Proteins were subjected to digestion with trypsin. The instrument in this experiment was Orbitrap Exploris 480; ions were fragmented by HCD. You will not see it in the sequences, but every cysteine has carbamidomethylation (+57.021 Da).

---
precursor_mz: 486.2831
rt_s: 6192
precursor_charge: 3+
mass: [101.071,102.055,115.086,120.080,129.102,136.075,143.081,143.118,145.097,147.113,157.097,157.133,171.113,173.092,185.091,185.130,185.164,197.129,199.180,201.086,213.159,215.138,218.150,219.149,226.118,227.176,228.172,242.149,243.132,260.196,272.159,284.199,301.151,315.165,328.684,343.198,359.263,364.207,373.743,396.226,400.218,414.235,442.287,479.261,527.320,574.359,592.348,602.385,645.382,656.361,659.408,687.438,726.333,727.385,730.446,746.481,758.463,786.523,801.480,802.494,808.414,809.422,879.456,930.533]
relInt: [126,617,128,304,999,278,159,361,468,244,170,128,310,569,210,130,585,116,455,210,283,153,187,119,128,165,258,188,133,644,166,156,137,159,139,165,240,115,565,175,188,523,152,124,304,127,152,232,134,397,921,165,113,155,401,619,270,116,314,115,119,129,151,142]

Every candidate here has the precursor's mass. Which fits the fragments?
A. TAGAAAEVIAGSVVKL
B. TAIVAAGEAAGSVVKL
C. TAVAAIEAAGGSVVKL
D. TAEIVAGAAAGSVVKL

Choice C (TAVAAIEAAGGSVVKL). Matched ions (b and y): 6 for A, 6 for B, 14 for C and 4 for D.

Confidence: near certain
Explained peaks: 659.408 (y7); 260.196 (y2); 102.055 (E immonium); 173.092 (b2); 414.235 (b5); 145.097 (a2); 730.446 (y8); 656.361 (b7); 801.480 (y9); 527.320 (b6); 359.263 (y3); 602.385 (y6); 242.149 (int AVA); 396.226 (b5-H2O); 272.159 (b3); 343.198 (b4); 727.385 (b8); 930.533 (y10); 301.151 (int GGSV)